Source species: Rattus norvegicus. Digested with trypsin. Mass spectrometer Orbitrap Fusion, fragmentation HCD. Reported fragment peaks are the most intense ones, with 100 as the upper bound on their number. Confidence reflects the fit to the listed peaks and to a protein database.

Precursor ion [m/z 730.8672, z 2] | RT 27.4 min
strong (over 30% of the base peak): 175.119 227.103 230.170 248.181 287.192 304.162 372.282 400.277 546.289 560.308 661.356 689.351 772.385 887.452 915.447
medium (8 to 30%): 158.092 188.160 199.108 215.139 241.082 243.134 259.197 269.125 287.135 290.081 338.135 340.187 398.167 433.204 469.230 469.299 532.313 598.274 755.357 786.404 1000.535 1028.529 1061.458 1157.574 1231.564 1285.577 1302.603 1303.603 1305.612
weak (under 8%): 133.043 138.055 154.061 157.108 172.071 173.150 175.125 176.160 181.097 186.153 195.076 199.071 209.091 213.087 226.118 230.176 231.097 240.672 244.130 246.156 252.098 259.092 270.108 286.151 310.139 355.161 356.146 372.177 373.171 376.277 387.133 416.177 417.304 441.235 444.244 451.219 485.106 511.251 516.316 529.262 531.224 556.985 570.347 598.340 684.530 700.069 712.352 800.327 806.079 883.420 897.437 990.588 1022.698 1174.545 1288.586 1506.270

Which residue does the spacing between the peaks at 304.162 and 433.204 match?
The spacing of 129.042 matches glutamate (E), whose residue mass is 129.043.

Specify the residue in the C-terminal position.
The residue is arginine (R).

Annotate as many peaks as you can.
175.119  y1
304.162  y2
433.204  y3
546.289  y4
772.385  y6
451.219  y7^2+
1061.458  y8
1174.545  y9
287.192  b1
400.277  b2
560.308  b3
689.351  b4
786.404  b5
915.447  b6
1028.529  b7
1157.574  b8
157.108  y1-H2O
158.092  y1-NH3
286.151  y2-H2O
287.135  y2-NH3
416.177  y3-NH3
529.262  y4-NH3
755.357  y6-NH3
883.420  y7-H2O
897.437  b6-H2O
259.197  a1
372.282  a2
532.313  a3
661.356  a4
887.452  a6
1000.535  a7
199.108  int EP-CO
209.091  int EP-H2O
215.139  int EL-CO
227.103  int EP
231.097  int EE-CO
241.082  int EE-H2O
243.134  int EL
259.092  int EE
290.081  int C[Carbamidomethyl]E
338.135  int EPE-H2O
340.187  int PEL
356.146  int EPE
372.177  int ELE
387.133  int C[Carbamidomethyl]EP
469.230  int EPEL
598.274  int PELEE
133.043  imm(C(cam))
230.170  tag ion

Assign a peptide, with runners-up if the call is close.
[TMT6plex]-GLC[Carbamidomethyl]EPELEER (confidence 0.99)